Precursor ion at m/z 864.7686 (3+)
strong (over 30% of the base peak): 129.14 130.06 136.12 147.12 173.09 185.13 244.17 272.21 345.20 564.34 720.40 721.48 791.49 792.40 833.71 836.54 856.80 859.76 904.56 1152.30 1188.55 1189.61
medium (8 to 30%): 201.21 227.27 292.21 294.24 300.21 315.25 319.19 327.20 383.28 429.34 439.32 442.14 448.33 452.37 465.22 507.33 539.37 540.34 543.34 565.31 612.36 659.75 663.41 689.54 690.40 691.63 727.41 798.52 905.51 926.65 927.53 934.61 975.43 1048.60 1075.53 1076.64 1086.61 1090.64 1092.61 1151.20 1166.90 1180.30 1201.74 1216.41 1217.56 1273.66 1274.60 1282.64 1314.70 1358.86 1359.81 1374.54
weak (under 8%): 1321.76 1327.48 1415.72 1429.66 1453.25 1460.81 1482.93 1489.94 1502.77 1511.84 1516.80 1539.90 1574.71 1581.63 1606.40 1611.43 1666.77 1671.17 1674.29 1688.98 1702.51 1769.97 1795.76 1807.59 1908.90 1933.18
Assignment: TAATPTPSPPPPGTTQDALAGVGSTGSR (very strong)
Modifications: none; Molecular formula: C109H178N32O41; Theoretical neutral mass: 2591.2827 Da; Precursor mass error: +0.5 ppm; Backbone bonds with an ion: 18 of 27; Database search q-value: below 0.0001
Fragment annotation: y(3) at 319.19; y(5) at 507.33; y(6) at 564.34; y(7) at 663.41; y(8) at 720.40; y(9) at 791.49; y(10) at 904.56; y(11) at 975.43; y(12) at 1090.64; y(17) at 1574.71; y(18)^2 at 836.54; b(2) at 173.09; b(3) at 244.17; b(4) at 345.20; b(5) at 442.14; b(6) at 543.34; b(6)^2 at 272.21; b(8) at 727.41; b(14) at 1273.66; b(16) at 1502.77; b(18) at 1688.98; y(16)-17 at 1460.81; b(4)-18 at 327.20; a(7) at 612.36; y(6) 13C at 565.31; y(8) 13C at 721.48; y(9) 13C at 792.40; y(10) 13C at 905.51

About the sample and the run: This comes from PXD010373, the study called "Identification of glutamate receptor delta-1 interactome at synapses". In terms of species, the sample is from Mus musculus. Conditions of this sample: strain: Swiss; material: brain synaptic membrane fraction; time: postnatal day 15; extract: immunoprecipitation, on-bead tryptic digest. Proteins were cut into peptides with trypsin. Run on Orbitrap Fusion Lumos, fragmented with HCD. MS2 resolution: low (0.5 m/z tolerance).